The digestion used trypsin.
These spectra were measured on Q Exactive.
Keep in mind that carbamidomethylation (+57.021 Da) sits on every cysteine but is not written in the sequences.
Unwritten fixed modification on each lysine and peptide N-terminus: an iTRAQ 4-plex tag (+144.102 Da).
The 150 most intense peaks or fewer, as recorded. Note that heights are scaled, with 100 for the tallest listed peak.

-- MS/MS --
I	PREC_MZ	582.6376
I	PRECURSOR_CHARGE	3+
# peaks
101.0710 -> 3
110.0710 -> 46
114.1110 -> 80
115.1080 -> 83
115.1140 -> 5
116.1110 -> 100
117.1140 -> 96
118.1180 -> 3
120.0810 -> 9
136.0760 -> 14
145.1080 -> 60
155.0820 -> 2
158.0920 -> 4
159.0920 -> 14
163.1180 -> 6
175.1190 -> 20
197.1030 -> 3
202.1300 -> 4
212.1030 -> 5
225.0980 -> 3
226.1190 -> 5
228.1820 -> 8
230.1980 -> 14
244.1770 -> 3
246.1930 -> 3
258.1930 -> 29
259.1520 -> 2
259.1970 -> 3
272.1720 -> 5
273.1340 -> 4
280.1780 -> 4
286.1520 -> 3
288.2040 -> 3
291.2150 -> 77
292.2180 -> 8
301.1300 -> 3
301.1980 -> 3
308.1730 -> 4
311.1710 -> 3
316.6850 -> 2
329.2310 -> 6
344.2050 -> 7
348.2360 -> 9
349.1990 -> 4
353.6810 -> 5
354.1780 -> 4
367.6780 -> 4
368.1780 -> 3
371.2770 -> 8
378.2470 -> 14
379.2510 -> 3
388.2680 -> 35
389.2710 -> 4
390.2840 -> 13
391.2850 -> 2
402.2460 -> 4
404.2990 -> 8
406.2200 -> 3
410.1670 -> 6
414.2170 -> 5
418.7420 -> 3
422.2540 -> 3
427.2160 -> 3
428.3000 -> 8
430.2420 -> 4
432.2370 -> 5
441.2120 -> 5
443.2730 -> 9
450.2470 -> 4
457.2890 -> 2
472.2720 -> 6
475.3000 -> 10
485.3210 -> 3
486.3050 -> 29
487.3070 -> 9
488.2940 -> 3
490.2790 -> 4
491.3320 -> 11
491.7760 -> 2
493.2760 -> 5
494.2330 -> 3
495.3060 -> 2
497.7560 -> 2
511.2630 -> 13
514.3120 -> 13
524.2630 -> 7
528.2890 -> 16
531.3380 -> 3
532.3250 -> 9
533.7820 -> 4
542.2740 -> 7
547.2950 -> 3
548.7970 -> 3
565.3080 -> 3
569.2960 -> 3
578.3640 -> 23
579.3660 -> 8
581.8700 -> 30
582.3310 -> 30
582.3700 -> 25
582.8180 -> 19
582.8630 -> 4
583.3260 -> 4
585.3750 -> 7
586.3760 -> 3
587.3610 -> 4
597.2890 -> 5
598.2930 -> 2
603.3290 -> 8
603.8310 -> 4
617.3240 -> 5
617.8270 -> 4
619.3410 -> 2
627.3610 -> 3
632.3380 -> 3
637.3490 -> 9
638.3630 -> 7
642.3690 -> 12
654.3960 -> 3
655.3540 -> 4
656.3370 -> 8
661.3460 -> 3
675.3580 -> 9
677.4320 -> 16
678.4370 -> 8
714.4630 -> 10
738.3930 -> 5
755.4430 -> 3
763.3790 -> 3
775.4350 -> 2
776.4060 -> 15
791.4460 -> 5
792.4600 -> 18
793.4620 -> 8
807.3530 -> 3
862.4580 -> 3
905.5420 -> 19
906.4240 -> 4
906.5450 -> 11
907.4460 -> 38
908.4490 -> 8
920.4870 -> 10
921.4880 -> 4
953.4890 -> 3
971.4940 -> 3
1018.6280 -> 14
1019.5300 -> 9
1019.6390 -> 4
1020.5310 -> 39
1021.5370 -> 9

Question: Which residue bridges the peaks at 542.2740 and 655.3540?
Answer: The spacing of 113.0800 matches leucine or isoleucine (L/I), whose residue mass is 113.0841.

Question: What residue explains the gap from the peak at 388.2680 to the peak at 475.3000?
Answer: Between the peaks lies a gap of 87.0320, matching serine (S), for which the residue mass is 87.0320.

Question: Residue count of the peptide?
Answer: It contains 12 residues.

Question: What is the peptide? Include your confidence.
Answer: YFSITQSHYSPK
Estimated probability: 90%

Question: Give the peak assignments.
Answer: 101.07 [Imm-Q], 110.07 [Imm-H], 114.11 [tag reporter], 115.11 [tag reporter], 115.11 [tag reporter], 116.11 [tag reporter], 117.11 [tag reporter], 118.12 [tag reporter+i], 120.08 [Imm-F], 136.08 [Imm-Y], 145.11 [cleaved tag], 280.18 [a1], 291.22 [y1], 292.22 [y1+i], 308.17 [b1], 311.17 [y4-NH3^2], 388.27 [y2], 389.27 [y2+i], 457.29 [y3-H2O], 475.30 [y3], 524.26 [b3-H2O], 542.27 [b3], 627.36 [a4], 637.35 [b4-H2O], 638.36 [y4], 655.35 [b4], 738.39 [b5-H2O], 862.46 [y6], 953.49 [b7-H2O], 971.49 [b7]

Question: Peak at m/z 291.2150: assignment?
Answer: m/z 291.2150 is identified as y1, representing the last residue (K), charge 1+.

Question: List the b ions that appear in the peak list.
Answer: b1, b3, b4 and b7.